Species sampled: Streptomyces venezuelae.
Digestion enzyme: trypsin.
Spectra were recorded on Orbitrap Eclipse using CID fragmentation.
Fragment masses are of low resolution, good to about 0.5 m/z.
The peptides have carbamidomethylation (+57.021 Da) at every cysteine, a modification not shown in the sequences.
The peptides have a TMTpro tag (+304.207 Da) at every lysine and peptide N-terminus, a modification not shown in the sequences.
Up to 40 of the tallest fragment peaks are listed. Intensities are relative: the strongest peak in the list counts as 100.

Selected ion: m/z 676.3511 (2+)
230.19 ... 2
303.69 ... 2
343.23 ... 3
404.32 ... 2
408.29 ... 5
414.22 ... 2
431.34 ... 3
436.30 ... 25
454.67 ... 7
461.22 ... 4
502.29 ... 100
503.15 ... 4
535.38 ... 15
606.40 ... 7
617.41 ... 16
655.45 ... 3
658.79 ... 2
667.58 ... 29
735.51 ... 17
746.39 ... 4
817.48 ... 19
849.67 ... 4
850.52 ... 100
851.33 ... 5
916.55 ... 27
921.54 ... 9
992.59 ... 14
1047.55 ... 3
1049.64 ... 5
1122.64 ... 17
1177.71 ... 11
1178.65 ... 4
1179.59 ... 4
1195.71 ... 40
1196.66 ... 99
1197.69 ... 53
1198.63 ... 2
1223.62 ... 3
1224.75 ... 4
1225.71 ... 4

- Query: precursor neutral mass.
  With 1.00728 as the proton mass, (m/z − 1.00728) × 2 = 1350.688 Da.

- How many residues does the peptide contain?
  Residue count: 10.

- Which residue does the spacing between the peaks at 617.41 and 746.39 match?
  With a residue mass of 129.04, glutamate (E) matches the gap of 128.98.

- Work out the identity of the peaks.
  m/z 431.34: y4
m/z 502.29: y5
m/z 617.41: y6
m/z 746.39: y7
m/z 817.48: y8
m/z 916.55: y9
m/z 436.30: b1
m/z 535.38: b2
m/z 606.40: b3
m/z 735.51: b4
m/z 850.52: b5
m/z 921.54: b6
m/z 992.59: b7
m/z 1049.64: b8
m/z 1177.71: b9
m/z 343.23: y3-17
m/z 414.22: y4-17
m/z 408.29: a1
m/z 667.58: parent-18^2
m/z 503.15: y5 iso1
m/z 851.33: b5 iso1
m/z 1178.65: b9 iso1

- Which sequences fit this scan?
  1. MVAEDAAGQR | almost certain, 99%

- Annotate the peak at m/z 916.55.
  Assignment for m/z 916.55: y9, i.e. the last 9 residues (VAEDAAGQR), charge 1+.

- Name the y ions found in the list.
  y4, y5, y6, y7, y8 and y9.

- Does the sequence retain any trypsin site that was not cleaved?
  Count: 0.

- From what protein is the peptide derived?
  asparagine synthase (glutamine-hydrolyzing) (asnB, A0A5P2AJH2), residues 604 to 613.